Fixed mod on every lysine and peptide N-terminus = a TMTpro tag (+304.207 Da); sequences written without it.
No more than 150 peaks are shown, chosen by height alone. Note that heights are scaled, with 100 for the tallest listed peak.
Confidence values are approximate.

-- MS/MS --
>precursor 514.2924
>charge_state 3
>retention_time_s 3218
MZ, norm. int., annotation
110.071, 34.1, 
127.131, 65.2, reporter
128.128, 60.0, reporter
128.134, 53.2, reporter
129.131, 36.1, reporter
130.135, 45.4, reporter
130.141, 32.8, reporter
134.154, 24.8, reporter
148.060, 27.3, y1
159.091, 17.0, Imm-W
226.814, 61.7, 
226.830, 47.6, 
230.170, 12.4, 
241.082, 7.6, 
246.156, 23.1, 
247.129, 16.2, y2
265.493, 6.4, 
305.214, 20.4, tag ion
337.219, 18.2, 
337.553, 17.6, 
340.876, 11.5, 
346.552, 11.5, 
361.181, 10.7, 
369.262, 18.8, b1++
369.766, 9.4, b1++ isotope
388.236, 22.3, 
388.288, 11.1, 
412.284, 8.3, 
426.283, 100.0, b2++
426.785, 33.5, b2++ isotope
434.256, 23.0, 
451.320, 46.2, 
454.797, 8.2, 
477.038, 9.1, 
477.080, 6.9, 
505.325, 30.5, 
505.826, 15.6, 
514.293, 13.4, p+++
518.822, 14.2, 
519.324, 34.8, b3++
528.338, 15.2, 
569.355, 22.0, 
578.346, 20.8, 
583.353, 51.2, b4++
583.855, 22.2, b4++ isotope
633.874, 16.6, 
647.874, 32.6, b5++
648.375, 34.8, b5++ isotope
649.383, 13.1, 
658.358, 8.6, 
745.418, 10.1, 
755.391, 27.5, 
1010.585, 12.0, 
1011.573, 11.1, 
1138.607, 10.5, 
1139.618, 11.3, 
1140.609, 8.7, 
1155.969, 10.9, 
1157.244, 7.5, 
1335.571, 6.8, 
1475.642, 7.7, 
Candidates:
  KNWQEVE: secure
Modifications: only the fixed ones
Chemical formula: C57[13C]14H111N13[15N]4O20
Precursor error: +0.7 ppm
Bonds covered: 6 of 6
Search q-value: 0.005

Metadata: Digest: trypsin. Tandem mass spectra were obtained on Orbitrap Fusion Lumos.